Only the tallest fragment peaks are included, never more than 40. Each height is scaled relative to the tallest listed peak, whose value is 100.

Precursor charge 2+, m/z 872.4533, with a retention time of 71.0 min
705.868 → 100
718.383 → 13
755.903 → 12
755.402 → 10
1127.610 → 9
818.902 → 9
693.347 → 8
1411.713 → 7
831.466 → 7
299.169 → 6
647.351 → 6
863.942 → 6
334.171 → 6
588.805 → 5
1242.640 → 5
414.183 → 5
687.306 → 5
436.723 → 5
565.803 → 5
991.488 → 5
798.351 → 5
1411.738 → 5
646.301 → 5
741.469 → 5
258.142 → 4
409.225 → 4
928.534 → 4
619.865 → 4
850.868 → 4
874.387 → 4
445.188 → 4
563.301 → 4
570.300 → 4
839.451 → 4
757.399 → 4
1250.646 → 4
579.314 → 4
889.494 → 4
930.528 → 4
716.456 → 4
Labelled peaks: y6 647.351 | y7 718.383 | y8 831.466 | y11 1127.610 | y12 1242.640 | y14^2 705.868 | y15^2 755.402 | b3 334.171 | parent-17^2 863.942 | y15^2 13C 755.903
First choice: AYVPADPAQLAAQMLGK - very likely, 90%
Modified residues: none; Molecular formula: C78H126N20O23S; Intensity explained: 55%; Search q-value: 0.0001; Neutral mass: 1742.892 Da; Termini: one end was not made by the enzyme

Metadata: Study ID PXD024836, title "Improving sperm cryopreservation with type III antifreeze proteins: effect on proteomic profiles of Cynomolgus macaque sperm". Recorded for this sample: organism: Macaca fascicularis; material: sperm. Proteolysis was carried out with trypsin. Measured on timsTOF Pro.